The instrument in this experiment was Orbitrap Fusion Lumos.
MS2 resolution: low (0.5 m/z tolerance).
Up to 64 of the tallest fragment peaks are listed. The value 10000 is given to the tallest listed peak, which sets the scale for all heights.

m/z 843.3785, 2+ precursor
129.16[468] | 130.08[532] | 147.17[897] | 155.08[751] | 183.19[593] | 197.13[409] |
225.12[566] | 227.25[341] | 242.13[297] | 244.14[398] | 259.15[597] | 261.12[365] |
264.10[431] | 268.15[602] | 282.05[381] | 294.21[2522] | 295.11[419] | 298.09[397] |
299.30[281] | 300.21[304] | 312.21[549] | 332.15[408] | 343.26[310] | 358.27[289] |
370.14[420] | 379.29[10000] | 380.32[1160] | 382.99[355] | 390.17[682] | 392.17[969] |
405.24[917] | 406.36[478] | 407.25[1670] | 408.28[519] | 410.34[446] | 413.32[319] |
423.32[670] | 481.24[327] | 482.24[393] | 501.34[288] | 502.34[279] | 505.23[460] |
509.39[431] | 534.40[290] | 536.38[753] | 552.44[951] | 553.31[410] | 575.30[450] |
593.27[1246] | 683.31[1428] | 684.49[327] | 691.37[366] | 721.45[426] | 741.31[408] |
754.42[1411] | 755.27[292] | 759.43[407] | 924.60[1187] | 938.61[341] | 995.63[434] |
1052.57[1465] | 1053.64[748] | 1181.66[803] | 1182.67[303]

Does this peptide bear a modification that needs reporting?
Yes, cyclisation to pyroglutamate on the N-terminus and phosphorylation on S3.

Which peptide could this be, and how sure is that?
[Gln->pyro-Glu]-QLS[Phospho]LEGAGLAMEEFK
Estimated probability: 0.99
Other contenders: nothing close

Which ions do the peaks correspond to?
147.17 = y1+ +K | 423.32 = y3+ +EF | 552.44 = y4+ +E | 683.31 = y5+ +M | 754.42 = y6+ +A | 924.60 = y8+ +GL | 995.63 = y9+ +A | 1052.57 = y10+ +G | 1181.66 = y11+ +E | 225.12 = b2+ +[Gln->pyro-Glu]-QL | 392.17 = b3+ +S[Phospho] | 505.23 = b4+ +L | 691.37 = b6+ +EG | 129.16 = y1-H2O+ | 130.08 = y1-NH3+ | 405.24 = y3-H2O+ | 534.40 = y4-H2O+ | 407.25 = b4-H3PO4+ | 536.38 = b5-H3PO4+ | 593.27 = b6-H3PO4+ | 721.45 = b8-H3PO4+ | 197.13 = a2+ | 294.21 = y2+ or b3-H3PO4+ | 408.28 = b4-H3PO4+ iso1 | 553.31 = y4+ iso1 | 684.49 = y5+ iso1 | 755.27 = y6+ iso1 | 1053.64 = y10+ iso1 | 1182.67 = y11+ iso1

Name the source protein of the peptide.
Synergin gamma (Synrg, Q5SV85), residues 742 to 756.